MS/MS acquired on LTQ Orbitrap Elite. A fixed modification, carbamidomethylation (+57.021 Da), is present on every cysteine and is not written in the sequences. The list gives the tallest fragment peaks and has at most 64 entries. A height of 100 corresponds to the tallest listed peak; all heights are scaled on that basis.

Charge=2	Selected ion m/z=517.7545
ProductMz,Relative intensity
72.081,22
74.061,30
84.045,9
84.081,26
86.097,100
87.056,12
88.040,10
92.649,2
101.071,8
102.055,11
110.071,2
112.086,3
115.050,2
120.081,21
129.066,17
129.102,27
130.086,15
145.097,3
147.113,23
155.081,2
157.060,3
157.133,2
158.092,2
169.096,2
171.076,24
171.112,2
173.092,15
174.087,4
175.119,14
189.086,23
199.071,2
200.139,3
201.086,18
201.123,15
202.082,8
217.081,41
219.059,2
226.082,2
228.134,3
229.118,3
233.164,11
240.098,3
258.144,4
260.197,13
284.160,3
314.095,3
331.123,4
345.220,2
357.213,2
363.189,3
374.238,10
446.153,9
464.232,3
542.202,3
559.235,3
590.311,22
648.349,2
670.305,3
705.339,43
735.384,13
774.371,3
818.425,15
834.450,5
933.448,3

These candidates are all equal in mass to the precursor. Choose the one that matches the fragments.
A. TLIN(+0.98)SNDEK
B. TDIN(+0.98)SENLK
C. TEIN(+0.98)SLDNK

Choice B, TDIN(+0.98)SENLK.

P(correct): 99%
Ions assigned:
a1: 74.061
Imm-E-H2O: 84.045
Imm-K-NH3: 84.081
Imm-L/I: 86.097
Imm-N: 87.056
Imm-D: 88.040
Imm-E: 102.055
y1-H2O: 129.102
y1-NH3: 130.086
y1: 147.113
a2: 189.086
b2-H2O: 199.071
int NL-CO: 200.139
int DI-CO: 201.123
b2: 217.081
int NL: 228.134
int DI: 229.118
y2: 260.197
int SEN: 331.123
y3-NH3: 357.213
y3: 374.238
int N(+0.98)SEN: 446.153
y5: 590.311
y6: 705.339
y7: 818.425
y8: 933.448